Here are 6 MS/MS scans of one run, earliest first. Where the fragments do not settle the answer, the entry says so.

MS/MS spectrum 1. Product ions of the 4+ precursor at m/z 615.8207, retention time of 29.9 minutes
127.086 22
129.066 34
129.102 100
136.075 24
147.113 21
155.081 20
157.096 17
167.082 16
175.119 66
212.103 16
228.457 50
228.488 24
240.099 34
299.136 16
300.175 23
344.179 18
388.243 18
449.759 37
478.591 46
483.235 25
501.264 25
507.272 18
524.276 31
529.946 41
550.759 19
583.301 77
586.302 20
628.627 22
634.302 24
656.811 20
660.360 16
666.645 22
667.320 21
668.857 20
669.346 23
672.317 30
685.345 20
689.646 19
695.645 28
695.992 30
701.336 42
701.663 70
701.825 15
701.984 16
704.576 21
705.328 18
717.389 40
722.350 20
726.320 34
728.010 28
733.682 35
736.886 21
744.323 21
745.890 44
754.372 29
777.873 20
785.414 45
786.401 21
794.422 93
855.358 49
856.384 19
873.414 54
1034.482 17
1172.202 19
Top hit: KPSSTPSSTPGPSAQIIHPSN[Deamidated]GRR
Confidence: 85%
Close rivals: other - 15%
Protein: Lysine-specific demethylase 4D (KDM4D, Q6B0I6); Observed mass: 2459.254 Da
Fragment annotation:
ion	m/z
y15++	794.42
y1	175.12
b9	873.41
y13+++	478.59
y15-H2O++	785.41
y14++	745.89
y15+++	529.95
y13++	717.39
b8-H2O	754.37
b5	501.26
y6-H2O	669.35
y14-H2O++	736.89
y12++	668.86
b7	685.35
y3	388.24
y6++	344.18
b3++	157.10

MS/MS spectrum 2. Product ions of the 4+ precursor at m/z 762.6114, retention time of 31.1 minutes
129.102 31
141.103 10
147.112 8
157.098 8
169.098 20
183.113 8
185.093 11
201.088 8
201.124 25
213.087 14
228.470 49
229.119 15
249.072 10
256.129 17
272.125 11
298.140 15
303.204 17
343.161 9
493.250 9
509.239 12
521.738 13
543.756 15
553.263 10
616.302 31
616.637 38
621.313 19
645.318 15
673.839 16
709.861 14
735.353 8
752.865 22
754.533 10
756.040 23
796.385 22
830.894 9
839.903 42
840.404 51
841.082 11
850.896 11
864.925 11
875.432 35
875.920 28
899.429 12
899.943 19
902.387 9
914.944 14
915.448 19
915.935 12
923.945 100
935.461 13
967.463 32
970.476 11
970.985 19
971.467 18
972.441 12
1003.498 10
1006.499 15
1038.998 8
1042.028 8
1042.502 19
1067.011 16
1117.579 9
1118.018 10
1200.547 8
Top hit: EVSPDPSTTGAASPASSSAGGSAARGEDKDGVK as its M+1 isotope
Confidence: 90%
Protein: Endothelial transcription factor GATA-2 (GATA2, P23769); Observed mass: 3046.416 Da (M+1 peak)
Fragment annotation:
ion	m/z
y20++	923.95
y28+++	840.40
y18++	839.90
y20+++ M+1	616.64
y19++	875.43
y21++	967.46
y1-H2O	129.10
y20+++	616.30
a2	201.12
y16++	752.87
y17++	796.39
int. PA	169.10
y20-NH3++	915.45
y3	303.20
int. ASP	256.13
y14++	673.84
y24++	1067.01
b3-H2O	298.14
y13++	645.32
b2	229.12
int. PD	213.09
y20-H2O++	914.94
int. SP	185.09
int. DGV	272.13
int. PA-CO	141.10
y9	1003.50
y18-H2O++	830.89
int. SPAS	343.16
y9-H2O++	493.25
int. GV	157.10
b13	1200.55
y1	147.11

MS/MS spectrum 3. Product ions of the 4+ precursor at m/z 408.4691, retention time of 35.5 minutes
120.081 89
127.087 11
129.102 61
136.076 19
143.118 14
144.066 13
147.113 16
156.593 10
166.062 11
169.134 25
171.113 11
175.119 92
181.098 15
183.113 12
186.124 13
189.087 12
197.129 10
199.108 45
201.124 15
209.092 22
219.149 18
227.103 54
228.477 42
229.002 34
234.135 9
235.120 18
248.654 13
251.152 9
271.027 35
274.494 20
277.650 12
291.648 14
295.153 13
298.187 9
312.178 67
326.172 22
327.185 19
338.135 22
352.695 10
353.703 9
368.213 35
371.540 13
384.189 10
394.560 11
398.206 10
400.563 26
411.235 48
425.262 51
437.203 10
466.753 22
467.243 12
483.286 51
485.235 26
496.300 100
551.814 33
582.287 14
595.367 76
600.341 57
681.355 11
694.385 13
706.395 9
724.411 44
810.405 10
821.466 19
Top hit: DT[Dehydrated]GKTPVEPEVAIHR
Confidence: 25%
Close rivals: D[Dehydrated]TGKTPVEPEVAIHR - 25%; DTGKTPVE[Dehydrated]PEVAIHR - 25%; DTGKT[Dehydrated]PVEPEVAIHR - 15%
The doubt is over which residue is modified.
Protein: Small ribosomal subunit protein uS10 (RPS20, P60866); Observed mass: 1629.847 Da
Fragment annotation for the first candidate:
ion	m/z
y4	496.30
y1	175.12
y5	595.37
y2	312.18
int. EP	227.10
y3	425.26
y7++	411.24
int. TP	199.11
y6	724.41
b5	485.24
int. PV-CO	169.13
int. EP-H2O	209.09
int. PVE	326.17
y8-H2O++	466.75
y7+++	274.49
y7	821.47
int. TP-H2O	181.10
b6++	291.65
b6	582.29
int. VA-CO	143.12
int. GK	186.12
y2-NH3	295.15
y4++	248.65
y8-NH3++	467.24
int. VA	171.11
b7	681.36
y2++	156.59
b4	384.19
int. PV	197.13
b8	810.41
y5++	298.19
int. IH	251.15
y6-H2O++	353.70
y6-H2O	706.40

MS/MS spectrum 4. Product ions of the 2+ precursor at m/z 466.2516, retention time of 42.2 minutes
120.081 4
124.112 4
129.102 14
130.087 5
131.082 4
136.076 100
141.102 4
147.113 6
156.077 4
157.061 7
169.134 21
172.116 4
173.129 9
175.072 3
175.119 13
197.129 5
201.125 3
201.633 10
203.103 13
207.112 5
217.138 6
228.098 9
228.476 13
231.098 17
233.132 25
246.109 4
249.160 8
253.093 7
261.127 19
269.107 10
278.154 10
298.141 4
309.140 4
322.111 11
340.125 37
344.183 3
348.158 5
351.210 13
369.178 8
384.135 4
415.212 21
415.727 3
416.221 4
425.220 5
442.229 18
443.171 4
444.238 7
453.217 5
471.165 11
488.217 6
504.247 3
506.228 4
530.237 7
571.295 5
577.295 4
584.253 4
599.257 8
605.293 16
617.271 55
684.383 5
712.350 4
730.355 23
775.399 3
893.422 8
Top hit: TELADARR
Confidence: 75%
Close rivals: other - 25%
Observed mass: 930.489 Da
Fragment annotation:
ion	m/z
b4	415.21
b2	231.10
y6++	351.21
y1	175.12
a2	203.10
b5	530.24
y5-NH3	571.30
y6-NH3	684.38
y7++	415.73
b3	344.18

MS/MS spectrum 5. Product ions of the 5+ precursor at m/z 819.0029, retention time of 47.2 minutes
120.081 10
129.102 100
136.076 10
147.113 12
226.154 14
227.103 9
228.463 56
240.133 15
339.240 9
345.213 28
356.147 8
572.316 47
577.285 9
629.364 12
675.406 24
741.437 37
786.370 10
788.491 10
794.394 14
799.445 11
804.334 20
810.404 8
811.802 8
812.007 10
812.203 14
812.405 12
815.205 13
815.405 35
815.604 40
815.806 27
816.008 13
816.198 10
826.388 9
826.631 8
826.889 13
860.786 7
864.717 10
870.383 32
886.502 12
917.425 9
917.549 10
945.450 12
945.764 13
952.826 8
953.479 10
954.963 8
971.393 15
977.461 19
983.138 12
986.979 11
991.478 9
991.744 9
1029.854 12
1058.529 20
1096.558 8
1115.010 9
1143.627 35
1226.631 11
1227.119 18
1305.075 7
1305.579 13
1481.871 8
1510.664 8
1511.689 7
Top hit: KQEDDSTISTEFEKPSENYHQDPKLPEEITTKPTK as its M+1 isotope
Confidence: 90%
Protein: Sentrin-specific protease 7 (SENP7, Q9BQF6); Observed mass: 4089.978 Da (M+1 peak)
Fragment annotation:
ion	m/z
y1-H2O	129.10
y10++	572.32
p-NH3^5 M+1	815.60
y13++	741.44
y10	1143.63
p-NH3^5	815.41
b22+++	870.38
y3	345.21
p-NH3^5 M+2	815.81
y6	675.41
y27+++	1058.53
b7	804.33
b2-NH3	240.13
int. KP	226.15
p-NH3^5 M+3	816.01
b22++ M+1	1305.58
p-H2O^5	815.21
b25+++	983.14
y1	147.11
y21++	1226.63
imm. Y	136.08
imm. F	120.08
y7	788.49
b8	917.43
b19++	1115.01
int. PE	227.10
int. PKL	339.24
y24+++	952.83
y13	1481.87
b13	1510.66
int. PEE	356.15
b22++	1305.08
y22+++	860.79

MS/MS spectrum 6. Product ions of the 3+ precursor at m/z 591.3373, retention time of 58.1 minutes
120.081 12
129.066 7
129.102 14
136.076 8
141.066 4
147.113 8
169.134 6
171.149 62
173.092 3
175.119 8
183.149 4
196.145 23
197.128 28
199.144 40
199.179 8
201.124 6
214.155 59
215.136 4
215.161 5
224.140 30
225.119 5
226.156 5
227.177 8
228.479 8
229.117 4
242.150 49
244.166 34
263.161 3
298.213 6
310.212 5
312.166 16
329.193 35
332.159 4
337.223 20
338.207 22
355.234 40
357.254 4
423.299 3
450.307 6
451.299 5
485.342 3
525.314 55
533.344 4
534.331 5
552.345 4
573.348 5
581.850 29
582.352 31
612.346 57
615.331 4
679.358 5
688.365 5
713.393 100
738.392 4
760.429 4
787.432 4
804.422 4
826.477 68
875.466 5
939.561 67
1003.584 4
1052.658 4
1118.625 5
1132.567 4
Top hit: VVVVEQN[Deamidated]GSFQVKIPK
Confidence: 95%
Protein: Zinc finger protein 740 (ZNF740, Q8NDX6); Observed mass: 1770.990 Da
Fragment annotation:
ion	m/z
a2	171.15
b2	199.14
y2	244.17
y1-H2O	129.10
imm. F	120.08
y1	147.11
b3	298.21
y2-H2O	226.16
y12-H2O++	679.36
y10	1118.63
y12++	688.37
y11-NH3++	615.33
y3	357.25
y14++	787.43
y4	485.34

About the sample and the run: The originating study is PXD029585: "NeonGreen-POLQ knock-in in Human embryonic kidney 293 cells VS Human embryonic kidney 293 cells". Organism of origin: Homo sapiens. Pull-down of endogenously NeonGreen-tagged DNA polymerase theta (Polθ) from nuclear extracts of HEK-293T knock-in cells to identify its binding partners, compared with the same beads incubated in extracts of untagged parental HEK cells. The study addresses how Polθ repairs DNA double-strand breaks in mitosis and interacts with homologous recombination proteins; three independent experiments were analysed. Sample details: strain: HEK-293T; material: nuclear extract; extract: mNeonGreen-Trap immunoprecipitation. Digested with trypsin. Acquired on Orbitrap Exploris 480 with HCD.